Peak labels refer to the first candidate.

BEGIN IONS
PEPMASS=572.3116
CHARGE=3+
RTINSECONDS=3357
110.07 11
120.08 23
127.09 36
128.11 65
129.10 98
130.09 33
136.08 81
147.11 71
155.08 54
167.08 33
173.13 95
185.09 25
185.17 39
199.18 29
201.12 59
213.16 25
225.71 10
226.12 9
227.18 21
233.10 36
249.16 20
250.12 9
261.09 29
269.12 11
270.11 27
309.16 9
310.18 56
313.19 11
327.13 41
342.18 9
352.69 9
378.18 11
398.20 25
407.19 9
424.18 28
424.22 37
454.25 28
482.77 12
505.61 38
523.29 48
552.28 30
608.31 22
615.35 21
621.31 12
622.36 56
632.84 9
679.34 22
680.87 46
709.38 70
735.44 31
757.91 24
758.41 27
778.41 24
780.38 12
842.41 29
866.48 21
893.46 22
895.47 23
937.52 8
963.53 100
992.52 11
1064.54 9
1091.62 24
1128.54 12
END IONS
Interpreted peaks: 147.11: y1; 310.18: y2; 424.22: y3; 523.29: y4; 622.36: y5; 735.44: y6; 866.48: y7; 963.53: y8; 680.87: y12++; 709.38: y13++; 757.91: y14++; 505.61: y14+++; 201.12: b2; 129.10: y1-H2O; 130.09: y1-NH3; 407.19: y3-NH3; 173.13: a2; 127.09: internal-PG-CO; 155.08: internal-PG; 185.17: internal-IV-CO; 213.16: internal-IV; 270.11: internal-PGD; 313.19: internal-VVN; 327.13: internal-GPGD; 342.18: internal-PMI; 398.20: internal-PGDK; 424.18: internal-PGPGD; 552.28: internal-PGPGDK; 136.08: Y immonium; 758.41: y14++ iso1
Assignment: VTPGPGDKPMIVVNYK, probability 99%
Modifications: none | Monoisotopic mass: 1713.9124 Da | Mass error: +0.3 ppm | Share of listed intensity explained: 67% | Bond coverage: 11 of 15 | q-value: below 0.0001 | From protein: Uncharacterized protein (LOC101254866, A0A3Q7IZ03) | Protein positions: 97-112 | Species: Solanum lycopersicum | Residues whose order the peaks leave open: V1-T2, P5-K8

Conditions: Sample species: Solanum lycopersicum. Experimental condition: strain: Micro-Tom; material: stamens from 10 mm floral buds. For digestion, trypsin was used. The mass spectrometer was Q Exactive.